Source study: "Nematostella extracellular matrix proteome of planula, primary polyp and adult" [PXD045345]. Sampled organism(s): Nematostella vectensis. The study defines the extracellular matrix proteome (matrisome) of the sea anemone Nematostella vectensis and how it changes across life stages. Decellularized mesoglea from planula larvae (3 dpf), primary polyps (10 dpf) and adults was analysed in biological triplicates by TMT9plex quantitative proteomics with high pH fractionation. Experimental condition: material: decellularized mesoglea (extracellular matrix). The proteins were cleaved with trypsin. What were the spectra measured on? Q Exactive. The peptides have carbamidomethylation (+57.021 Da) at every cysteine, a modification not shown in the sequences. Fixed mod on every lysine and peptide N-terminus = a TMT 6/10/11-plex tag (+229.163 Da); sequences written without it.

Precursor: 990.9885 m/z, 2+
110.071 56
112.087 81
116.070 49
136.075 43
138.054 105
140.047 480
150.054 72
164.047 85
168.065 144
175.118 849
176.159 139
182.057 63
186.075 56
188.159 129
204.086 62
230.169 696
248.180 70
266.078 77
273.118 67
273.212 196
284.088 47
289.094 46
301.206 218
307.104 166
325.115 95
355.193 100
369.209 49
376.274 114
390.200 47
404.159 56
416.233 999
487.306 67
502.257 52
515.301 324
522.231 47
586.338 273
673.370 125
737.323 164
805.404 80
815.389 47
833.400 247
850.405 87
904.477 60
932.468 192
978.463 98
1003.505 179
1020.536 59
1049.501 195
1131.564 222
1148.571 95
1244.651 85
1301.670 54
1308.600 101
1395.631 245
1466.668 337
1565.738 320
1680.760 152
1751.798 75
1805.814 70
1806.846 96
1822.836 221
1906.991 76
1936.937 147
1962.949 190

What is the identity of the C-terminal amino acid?
Arginine, symbol R.

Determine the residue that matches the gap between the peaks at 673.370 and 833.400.
Gap 160.030: cysteine (C) with carbamidomethylation, residue mass 160.031.

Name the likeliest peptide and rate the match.
ADVASCVAQLGGTTMDR 99%

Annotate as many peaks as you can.
175.118 y1+ | 522.231 y4+ | 737.323 y7+ | 850.405 y8+ | 978.463 y9+ | 1049.501 y10+ | 1148.571 y11+ | 1308.600 y12+ | 1395.631 y13+ | 1466.668 y14+ | 1565.738 y15+ | 1680.760 y16+ | 301.206 b1+ | 416.233 b2+ | 515.301 b3+ | 586.338 b4+ | 673.370 b5+ | 833.400 b6+ | 932.468 b7+ | 1003.505 b8+ | 1131.564 b9+ | 1244.651 b10+ | 1301.670 b11+ | 1806.846 b16+ | 273.118 y2-NH3+ | 404.159 y3-NH3+ | 815.389 b6-H2O+ | 273.212 a1+ | 487.306 a3+ | 805.404 a6+ | 904.477 a7+ | 112.087 R-NH3 immonium | 230.169 intact tag

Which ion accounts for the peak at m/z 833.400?
At m/z 833.400 the ion is b6+, which denotes the first 6 residues (ADVASC), charge 1+.

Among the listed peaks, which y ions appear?
y1, y4, y7, y8, y9, y10, y11, y12, y13, y14, y15 and y16.